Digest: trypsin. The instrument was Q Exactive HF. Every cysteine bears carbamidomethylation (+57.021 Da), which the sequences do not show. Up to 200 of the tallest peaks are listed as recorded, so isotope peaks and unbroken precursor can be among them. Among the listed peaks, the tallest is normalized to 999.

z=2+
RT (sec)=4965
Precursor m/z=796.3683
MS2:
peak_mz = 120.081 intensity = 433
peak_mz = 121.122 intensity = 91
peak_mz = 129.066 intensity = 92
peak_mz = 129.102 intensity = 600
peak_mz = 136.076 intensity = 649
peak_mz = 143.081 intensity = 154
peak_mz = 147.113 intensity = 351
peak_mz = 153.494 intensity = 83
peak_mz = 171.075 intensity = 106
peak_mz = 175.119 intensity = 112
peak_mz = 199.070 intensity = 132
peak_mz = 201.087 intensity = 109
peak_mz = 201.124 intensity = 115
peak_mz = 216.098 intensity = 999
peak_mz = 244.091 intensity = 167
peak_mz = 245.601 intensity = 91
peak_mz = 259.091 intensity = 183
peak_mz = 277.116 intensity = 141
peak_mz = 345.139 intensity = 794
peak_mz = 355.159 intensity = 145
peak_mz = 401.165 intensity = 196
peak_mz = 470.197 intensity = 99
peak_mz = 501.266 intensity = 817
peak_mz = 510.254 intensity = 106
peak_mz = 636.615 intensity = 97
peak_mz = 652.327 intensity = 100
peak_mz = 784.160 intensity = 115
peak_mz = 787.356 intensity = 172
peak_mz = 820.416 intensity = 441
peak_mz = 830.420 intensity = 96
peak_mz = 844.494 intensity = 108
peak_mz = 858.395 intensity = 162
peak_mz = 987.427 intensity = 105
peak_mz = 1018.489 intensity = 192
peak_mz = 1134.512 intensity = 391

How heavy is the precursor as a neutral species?
1590.722 Da, calculated as (m/z − 1.00728) × 2.

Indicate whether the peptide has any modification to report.
Nope.

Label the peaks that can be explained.
147.113 is y1 +K | 510.254 is y4 +DFT | 787.356 is y6 +NY | 858.395 is y7 +A | 987.427 is y8 +E | 1134.512 is y9 +F | 216.098 is b2 +TN | 345.139 is b3 +E | 129.102 is y1-H2O | 199.070 is b2-NH3 | 201.087 is EA internal | 244.091 is NE internal | 277.116 is FE internal | 120.081 is imm F | 136.076 is imm Y

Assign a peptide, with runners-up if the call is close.
TNEIFEANYDFTK
ID confidence: very high

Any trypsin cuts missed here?
None present.

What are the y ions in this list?
y1, y4, y6, y7, y8 and y9.

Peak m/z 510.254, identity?
It is y4 at m/z 510.254: the last 4 residues (DFTK), charge 1+.